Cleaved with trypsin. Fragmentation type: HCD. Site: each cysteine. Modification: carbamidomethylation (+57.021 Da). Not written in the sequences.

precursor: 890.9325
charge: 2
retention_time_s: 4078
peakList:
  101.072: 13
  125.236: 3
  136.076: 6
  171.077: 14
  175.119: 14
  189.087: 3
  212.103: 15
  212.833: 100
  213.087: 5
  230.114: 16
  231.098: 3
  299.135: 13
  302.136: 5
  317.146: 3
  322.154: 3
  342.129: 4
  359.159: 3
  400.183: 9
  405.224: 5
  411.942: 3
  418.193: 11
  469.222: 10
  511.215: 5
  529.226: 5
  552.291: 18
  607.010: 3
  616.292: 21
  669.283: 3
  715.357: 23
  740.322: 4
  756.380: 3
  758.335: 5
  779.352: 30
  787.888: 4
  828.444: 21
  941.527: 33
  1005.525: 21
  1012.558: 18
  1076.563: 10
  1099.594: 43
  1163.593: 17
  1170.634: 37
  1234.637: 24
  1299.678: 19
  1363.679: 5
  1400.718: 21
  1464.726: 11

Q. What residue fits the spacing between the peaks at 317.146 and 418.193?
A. Delta = 101.047; match: threonine (T) (residue mass 101.048).

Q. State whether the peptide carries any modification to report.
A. Yes. Reportable: oxidation on M14.

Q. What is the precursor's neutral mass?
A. M = (m/z − 1.00728) × 2 = 1779.850 Da.

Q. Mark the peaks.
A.
175.12: y_1 +R
322.15: y_2 +M[Oxidation]
469.22: y_3 +F
616.29: y_4 +F
779.35: y_5 +Y
1005.53: y_7 +LL
1076.56: y_8 +A
1163.59: y_9 +S
1234.64: y_10 +A
1363.68: y_11 +E
1464.73: y_12 +T
189.09: b_2 +ST
317.15: b_3 +Q
418.19: b_4 +T
405.22: y_3-CH4SO
552.29: y_4-CH4SO
715.36: y_5-CH4SO
828.44: y_6-CH4SO
941.53: y_7-CH4SO
1012.56: y_8-CH4SO
1099.59: y_9-CH4SO
1170.63: y_10-CH4SO
1299.68: y_11-CH4SO
1400.72: y_12-CH4SO
787.89: y_13-H2O^2
171.08: b_2-H2O
299.14: b_3-H2O
400.18: b_4-H2O
529.23: b_5-H2O
758.34: b_8-H2O
212.10: ASA-H2O internal
230.11: ASA internal
302.14: TEA internal
359.16: QTE internal
101.07: imm Q
136.08: imm Y

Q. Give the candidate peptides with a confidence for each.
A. {"STQTEASALLYFFM[Oxidation]R": "99%"}